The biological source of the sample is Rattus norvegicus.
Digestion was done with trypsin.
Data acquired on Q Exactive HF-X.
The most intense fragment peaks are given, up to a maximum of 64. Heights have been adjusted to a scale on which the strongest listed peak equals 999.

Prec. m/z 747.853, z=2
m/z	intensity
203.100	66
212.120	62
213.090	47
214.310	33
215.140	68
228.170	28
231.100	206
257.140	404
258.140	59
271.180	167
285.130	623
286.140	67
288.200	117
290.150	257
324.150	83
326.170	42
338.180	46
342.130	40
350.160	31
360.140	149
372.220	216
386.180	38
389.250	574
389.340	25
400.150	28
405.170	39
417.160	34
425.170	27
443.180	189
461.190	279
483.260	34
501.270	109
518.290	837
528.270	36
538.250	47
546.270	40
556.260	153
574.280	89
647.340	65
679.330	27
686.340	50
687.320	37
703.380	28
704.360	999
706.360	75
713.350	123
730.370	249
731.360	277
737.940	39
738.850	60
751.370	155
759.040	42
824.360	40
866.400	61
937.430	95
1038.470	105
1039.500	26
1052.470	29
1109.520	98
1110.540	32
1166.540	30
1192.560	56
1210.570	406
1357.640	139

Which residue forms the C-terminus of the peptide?
Residue: arginine (R).

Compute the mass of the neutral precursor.
That works out to 1493.691 Da: (m/z − 1.00728) × 2.

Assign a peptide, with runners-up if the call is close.
HFTATADAFKDDR, probability 99%

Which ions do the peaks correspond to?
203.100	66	?
212.120	62	?
213.090	47	?
214.310	33	?
215.140	68	?
228.170	28	?
231.100	206	?
257.140	404	a2+
258.140	59	?
271.180	167	?
285.130	623	b2+
286.140	67	?
288.200	117	?
290.150	257	y2+
324.150	83	?
326.170	42	?
338.180	46	?
342.130	40	?
350.160	31	?
360.140	149	?
372.220	216	?
386.180	38	b3+
389.250	574	?
389.340	25	?
400.150	28	?
405.170	39	y3+
417.160	34	?
425.170	27	?
443.180	189	?
461.190	279	?
483.260	34	?
501.270	109	?
518.290	837	?
528.270	36	?
538.250	47	?
546.270	40	y10-H2O++
556.260	153	?
574.280	89	?
647.340	65	?
679.330	27	y12++
686.340	50	?
687.320	37	?
703.380	28	?
704.360	999	?
706.360	75	?
713.350	123	?
730.370	249	?
731.360	277	?
737.940	39	?
738.850	60	precursor-H2O++
751.370	155	y6+
759.040	42	?
824.360	40	?
866.400	61	y7+
937.430	95	y8+
1038.470	105	y9+
1039.500	26	?
1052.470	29	?
1109.520	98	y10+
1110.540	32	?
1166.540	30	?
1192.560	56	y11-H2O+
1210.570	406	y11+
1357.640	139	y12+

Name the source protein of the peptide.
Protein disulfide-isomerase A5 (Pdia5, Q5I0H9), residues 433 to 445.

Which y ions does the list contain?
y2, y3, y6, y7, y8, y9, y10, y11 and y12.

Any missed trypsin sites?
1, namely after K10.

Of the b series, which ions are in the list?
b2 and b3.